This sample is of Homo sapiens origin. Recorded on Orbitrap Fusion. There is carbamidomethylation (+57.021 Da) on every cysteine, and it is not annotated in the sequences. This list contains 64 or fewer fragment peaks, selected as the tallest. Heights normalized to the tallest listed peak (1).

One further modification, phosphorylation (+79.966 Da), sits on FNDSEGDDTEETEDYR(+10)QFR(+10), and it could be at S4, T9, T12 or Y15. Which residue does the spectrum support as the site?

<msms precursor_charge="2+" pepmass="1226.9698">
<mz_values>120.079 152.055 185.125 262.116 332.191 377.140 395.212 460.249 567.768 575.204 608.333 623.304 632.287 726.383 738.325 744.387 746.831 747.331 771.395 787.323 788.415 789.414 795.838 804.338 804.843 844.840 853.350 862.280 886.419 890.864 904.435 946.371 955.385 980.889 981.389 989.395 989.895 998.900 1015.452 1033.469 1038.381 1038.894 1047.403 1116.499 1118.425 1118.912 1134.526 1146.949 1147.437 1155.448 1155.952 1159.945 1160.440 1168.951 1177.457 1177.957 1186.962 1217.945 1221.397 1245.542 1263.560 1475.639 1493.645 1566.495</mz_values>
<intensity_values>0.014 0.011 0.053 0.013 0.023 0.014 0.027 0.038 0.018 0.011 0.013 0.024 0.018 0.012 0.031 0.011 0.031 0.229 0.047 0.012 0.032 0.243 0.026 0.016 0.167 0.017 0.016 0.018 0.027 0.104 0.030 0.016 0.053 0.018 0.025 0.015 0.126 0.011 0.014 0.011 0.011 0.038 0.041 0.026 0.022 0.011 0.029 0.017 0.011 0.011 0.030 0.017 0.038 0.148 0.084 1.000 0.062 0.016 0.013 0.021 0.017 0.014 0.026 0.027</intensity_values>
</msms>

S4 carries the modification: FNDS(ph)EGDDTEETEDYR(+10)QFR(+10). The signal assigned to y11^2 at 747.331, y12^2 at 804.843 and y14^2 at 890.864 is compatible with S4 and not with T9. Checked against y11^2 at 747.331, y12^2 at 804.843 and y14^2 at 890.864: S4 fits, no fit for T12. The signal assigned to y11^2 at 747.331, y5 at 789.414 and y12^2 at 804.843 is compatible with S4 and not with Y15.

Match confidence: fairly high, 95%
Matched peaks:
185.125	y1 +R(+10)
332.191	y2 +F
460.249	y3 +Q
789.414	y5 +YR(+10)
904.435	y6 +D
1033.469	y7 +E
1134.526	y8 +T
1263.560	y9 +E
632.287	y9^2
1493.645	y11 +TE
747.331	y11^2
804.843	y12^2 +D
890.864	y14^2 +GD
955.385	y15^2 +E
1038.894	y16^2 +S(ph)
262.116	b2 +FN
377.140	b3 +D
886.419	y6-H2O
1015.452	y7-H2O
1116.499	y8-H2O
1245.542	y9-H2O
1475.639	y11-H2O
738.325	y11-H2O^2
795.838	y12-H2O^2
853.350	y13-H2O^2
946.371	y15-H2O^2
989.895	y16-H3PO4^2
1047.403	y17-H3PO4^2
575.204	b5-H3PO4
862.280	b8-H3PO4
1221.397	b11-H3PO4
1566.495	b14-H3PO4
1177.957	prec-H3PO4^2
1217.945	prec-H2O^2
120.079	F immonium